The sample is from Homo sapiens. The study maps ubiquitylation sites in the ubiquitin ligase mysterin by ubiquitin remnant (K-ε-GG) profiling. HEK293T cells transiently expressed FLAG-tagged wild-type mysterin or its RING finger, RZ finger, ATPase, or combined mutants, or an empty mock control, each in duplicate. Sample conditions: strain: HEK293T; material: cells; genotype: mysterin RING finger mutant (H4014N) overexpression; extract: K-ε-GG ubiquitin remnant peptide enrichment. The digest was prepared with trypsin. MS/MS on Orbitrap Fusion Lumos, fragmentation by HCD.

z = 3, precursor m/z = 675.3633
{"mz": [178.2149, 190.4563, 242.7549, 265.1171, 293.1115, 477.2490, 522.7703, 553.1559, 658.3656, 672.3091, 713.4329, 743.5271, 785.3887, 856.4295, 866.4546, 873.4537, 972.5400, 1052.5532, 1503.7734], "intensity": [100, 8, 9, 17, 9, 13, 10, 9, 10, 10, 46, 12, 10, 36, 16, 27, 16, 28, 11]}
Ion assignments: 477.2490 b9^2, 672.3091 b6, 713.4329 y5, 785.3887 b7, 856.4295 b8, 873.4537 y6, 972.5400 y7, 1052.5532 b10
Peptide matches:
1. STFQAHLAPVVC[Carbamidomethyl]PK[GG]QVK - 0.90
Modifications: carbamidomethylation on C12 and a diglycine remnant of ubiquitin on K14 | Molecular formula: C90H146N26O25S | Error: +0.4 ppm | Explained intensity: 47% | Protein match: Protein IMPACT (IMPACT, Q9P2X3) | Protein positions: 184-200 | Species: Homo sapiens